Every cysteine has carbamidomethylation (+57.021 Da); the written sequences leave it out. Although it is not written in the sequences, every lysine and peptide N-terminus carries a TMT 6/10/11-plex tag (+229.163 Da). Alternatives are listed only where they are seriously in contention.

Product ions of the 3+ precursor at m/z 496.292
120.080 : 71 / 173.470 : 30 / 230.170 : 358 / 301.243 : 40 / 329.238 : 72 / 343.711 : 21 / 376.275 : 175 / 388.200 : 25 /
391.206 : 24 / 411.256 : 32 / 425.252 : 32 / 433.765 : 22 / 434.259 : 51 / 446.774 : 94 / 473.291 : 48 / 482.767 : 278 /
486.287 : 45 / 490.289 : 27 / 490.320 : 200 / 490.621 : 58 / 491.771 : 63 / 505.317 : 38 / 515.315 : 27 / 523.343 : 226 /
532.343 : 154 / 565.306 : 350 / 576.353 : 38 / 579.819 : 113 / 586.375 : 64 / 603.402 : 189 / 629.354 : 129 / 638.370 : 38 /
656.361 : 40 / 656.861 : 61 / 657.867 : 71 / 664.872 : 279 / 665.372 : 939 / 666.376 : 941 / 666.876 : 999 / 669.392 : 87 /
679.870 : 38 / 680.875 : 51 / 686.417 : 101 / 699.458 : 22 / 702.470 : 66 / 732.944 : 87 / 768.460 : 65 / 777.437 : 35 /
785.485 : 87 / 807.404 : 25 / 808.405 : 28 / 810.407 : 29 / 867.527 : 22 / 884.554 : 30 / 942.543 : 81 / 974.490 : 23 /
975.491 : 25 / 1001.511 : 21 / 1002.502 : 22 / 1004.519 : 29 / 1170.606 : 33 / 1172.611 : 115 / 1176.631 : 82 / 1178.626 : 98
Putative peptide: VGSLLQDFK with a sodium ion in place of a proton (+21.982 Da); the site is not settled
Est. probability: 40%
Neutral mass: 1485.854 Da
Annotated peaks: 230.170 -> intact tag, 523.343 -> y2, 376.275 -> y1, 579.819 -> y8++, 329.238 -> b1, 120.080 -> F immonium, 586.375 -> b4, 490.621 -> p-NH3+++, 473.291 -> b3, 301.243 -> a1, 490.289 -> p-H2O+++, 699.458 -> b5

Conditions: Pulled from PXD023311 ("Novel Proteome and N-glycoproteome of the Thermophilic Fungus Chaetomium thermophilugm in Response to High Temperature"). Derived from Thermochaetoides thermophila. The sample: strain: CGMCC 3.17990; material: mycelium; medium: CCM medium; time: 3 days growth; temperature: 30, 50 and 55 °C mixed in one TMT set; fraction: 18. Protein digestion was performed with trypsin. Mass spectrometer: Q Exactive Plus. Fragmentation method: HCD.